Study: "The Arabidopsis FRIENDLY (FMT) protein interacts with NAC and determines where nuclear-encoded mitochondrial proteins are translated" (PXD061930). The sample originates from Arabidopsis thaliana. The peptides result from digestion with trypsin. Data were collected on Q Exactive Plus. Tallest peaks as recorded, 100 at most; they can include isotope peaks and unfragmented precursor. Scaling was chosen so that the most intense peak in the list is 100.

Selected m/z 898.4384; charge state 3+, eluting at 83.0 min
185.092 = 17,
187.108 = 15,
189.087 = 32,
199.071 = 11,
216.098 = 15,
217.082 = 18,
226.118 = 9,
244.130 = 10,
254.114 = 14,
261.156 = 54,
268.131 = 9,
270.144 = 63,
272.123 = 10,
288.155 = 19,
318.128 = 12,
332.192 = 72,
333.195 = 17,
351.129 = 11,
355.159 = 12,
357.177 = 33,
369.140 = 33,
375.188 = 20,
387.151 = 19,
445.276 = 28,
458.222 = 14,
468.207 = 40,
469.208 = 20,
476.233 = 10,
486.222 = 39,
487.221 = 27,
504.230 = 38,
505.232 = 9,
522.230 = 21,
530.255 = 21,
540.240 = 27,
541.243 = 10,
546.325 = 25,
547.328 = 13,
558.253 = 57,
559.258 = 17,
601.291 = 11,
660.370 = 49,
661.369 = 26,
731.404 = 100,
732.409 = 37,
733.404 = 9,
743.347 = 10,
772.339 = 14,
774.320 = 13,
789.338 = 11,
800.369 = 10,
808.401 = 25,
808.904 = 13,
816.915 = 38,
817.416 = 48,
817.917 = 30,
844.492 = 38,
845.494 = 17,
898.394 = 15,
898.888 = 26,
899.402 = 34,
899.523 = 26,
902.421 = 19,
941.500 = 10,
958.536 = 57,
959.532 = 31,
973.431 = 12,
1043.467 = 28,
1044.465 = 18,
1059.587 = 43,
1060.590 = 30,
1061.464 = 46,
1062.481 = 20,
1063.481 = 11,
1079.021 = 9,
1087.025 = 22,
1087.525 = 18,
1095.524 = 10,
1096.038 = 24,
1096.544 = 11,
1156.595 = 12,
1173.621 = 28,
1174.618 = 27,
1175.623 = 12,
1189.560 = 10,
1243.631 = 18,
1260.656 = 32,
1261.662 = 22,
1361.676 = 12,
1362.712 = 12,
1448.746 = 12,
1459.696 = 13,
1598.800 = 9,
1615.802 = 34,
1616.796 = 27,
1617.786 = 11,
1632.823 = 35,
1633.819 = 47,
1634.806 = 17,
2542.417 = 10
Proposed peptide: TSVSEPSTGSGAPSSTSNTNLANTLANK [fairly high, 90%]
Mods: none; Calculated mass: 2692.2788 Da; Precursor error: +5.4 ppm; Bonds covered: 18 of 27; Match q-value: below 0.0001; Order not shown by the fragments: T1-S2, S7-A12, P13-S14, S15-T16, N27-K28
Explained peaks: 185.092: int PS, 187.108: int SV, 189.087: b2, 199.071: int SE-H2O, 216.098: int NT, 217.082: int SE, 226.118: int GAP, 244.130: y2-NH3, 254.114: int PSS-H2O, 261.156: y2, 270.144: b3-H2O, 272.123: int PSS, 288.155: b3, 332.192: y3, 333.195: y3 iso1, 357.177: b4-H2O, 375.188: b4, 445.276: y4, 476.233: a5, 486.222: b5-H2O, 504.230: b5, 505.232: b5 iso1, 546.325: y5, 547.328: y5 iso1, 601.291: b6, 660.370: y6, 661.369: y6 iso1, 731.404: y7, 732.409: y7 iso1, 808.401: y16-NH3++, 808.904: y16-NH3++ iso1, 816.915: y16++, 817.416: y16++ iso1, 817.917: y16++ iso2, 844.492: y8, 845.494: y8 iso1, 941.500: y9-NH3, 958.536: y9, 959.532: y9 iso1, 1043.467: b12-H2O, 1044.465: b12-H2O iso1, 1059.587: y10, 1060.590: y10 iso1, 1061.464: b12, 1087.025: y23-NH3++, 1087.525: y23-NH3++ iso1, 1095.524: y23++, 1156.595: y11-NH3, 1173.621: y11, 1174.618: y11 iso1, 1175.623: y11 iso2, 1243.631: y12-NH3, 1260.656: y12, 1261.662: y12 iso1, 1448.746: y14, 1615.802: y16-NH3, 1616.796: y16-NH3 iso1, 1617.786: y16-NH3 iso2, 1632.823: y16, 1633.819: y16 iso1